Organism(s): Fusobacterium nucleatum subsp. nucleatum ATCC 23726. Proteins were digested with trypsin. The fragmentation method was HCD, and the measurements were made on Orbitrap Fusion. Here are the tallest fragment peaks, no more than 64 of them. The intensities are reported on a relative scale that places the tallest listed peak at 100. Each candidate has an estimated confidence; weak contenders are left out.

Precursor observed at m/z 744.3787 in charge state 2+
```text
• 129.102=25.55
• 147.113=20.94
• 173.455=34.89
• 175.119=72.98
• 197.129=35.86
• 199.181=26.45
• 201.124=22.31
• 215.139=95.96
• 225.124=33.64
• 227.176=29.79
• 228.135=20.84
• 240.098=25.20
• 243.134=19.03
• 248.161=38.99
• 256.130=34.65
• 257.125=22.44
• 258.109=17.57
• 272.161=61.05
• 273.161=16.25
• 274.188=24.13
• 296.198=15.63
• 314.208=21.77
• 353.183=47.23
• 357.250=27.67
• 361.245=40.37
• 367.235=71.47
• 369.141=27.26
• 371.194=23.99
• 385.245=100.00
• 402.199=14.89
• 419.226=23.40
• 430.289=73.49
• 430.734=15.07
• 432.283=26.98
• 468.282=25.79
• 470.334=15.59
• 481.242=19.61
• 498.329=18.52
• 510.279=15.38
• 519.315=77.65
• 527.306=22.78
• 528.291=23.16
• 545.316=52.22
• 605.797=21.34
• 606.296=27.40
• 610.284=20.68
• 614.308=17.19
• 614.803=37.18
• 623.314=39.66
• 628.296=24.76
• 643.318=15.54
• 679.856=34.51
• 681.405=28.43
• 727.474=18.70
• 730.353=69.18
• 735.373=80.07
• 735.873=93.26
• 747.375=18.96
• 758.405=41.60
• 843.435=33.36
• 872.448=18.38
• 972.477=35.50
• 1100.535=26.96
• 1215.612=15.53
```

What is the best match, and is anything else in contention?
1. EIQQEISDDRVR, secure, 99%

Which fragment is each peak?
175.119 = y1; 274.188 = y2; 430.289 = y3; 545.316 = y4; 747.375 = y6; 430.734 = y7++; 623.314 = y10++; 679.856 = y11++; 243.134 = b2; 371.194 = b3; 628.296 = b5; 527.306 = y4-H2O; 528.291 = y4-NH3; 643.318 = y5-NH3; 730.353 = y6-NH3; 843.435 = y7-NH3; 972.477 = y8-NH3; 1100.535 = y9-NH3; 614.308 = y10-H2O++; 614.803 = y10-NH3++; 225.124 = b2-H2O; 353.183 = b3-H2O; 481.242 = b4-H2O; 610.284 = b5-H2O; 215.139 = a2; 735.373 = precursor-H2O++; 201.124 = IS internal; 240.098 = QE-H2O internal; 257.125 = QQ internal; 258.109 = QE internal; 735.873 = precursor-H2O++ 13C